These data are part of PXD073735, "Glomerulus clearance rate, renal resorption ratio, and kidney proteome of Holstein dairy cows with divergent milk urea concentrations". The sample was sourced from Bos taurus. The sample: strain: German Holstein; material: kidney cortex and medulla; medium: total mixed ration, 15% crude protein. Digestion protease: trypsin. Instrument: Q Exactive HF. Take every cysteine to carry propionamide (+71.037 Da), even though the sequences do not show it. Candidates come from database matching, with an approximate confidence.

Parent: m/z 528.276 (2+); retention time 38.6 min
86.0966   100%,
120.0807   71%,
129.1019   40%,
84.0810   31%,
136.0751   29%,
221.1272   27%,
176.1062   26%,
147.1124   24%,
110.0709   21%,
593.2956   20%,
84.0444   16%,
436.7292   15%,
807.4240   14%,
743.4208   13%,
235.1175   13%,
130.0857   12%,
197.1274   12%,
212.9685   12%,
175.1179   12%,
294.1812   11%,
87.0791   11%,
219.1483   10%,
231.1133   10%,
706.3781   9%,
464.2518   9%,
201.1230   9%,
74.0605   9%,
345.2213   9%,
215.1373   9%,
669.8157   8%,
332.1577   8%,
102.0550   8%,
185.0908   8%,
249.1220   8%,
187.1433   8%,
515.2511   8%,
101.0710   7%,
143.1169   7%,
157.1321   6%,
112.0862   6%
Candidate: FTTLEGM(ox)LK
Assignment confidence: 99%
Explained intensity: 65%; Cleavages seen: 5 of 8; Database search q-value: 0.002
Fragment assignments: 74.0605 Imm-T; 84.0444 Imm-E-H2O; 84.0810 Imm-K-NH3; 86.0966 Imm-L/I; 102.0550 Imm-E; 120.0807 Imm-F; 129.1019 y1-H2O+; 130.0857 y1-NH3+; 147.1124 y1+; 187.1433 int. TL-CO; 197.1274 int. TL-H2O; 215.1373 int. TL; 221.1272 a2+; 231.1133 b2-H2O+; 249.1220 b2+; 332.1577 b3-H2O+; 464.2518 y4+; 593.2956 y5+; 706.3781 y6+; 807.4240 y7+